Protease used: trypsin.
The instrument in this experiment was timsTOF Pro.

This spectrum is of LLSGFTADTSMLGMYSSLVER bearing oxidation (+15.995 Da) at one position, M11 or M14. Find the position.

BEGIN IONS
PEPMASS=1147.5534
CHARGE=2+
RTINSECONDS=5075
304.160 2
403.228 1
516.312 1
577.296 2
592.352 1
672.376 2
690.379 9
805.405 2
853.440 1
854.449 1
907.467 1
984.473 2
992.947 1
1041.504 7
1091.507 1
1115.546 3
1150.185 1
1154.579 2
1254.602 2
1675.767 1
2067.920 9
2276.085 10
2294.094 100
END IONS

The signal assigned to y8 at 984.473, y9 at 1041.504 and y10 at 1154.579 is compatible with M11 and not with M14. The modified site is M11, giving LLSGFTADTSM(ox)LGMYSSLVER.

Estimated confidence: near certain, 99%
What each peak is: 2294.094 precursor, 2067.920 y19, 690.379 b7, 1041.504 y9, 1115.546 precursor-CH4SO^2, 304.160 y2, 1154.579 y10, 984.473 y8, 672.376 b7-H2O, 805.405 b8, 403.228 y3, 516.312 y4, 1675.767 y15, 853.440 y7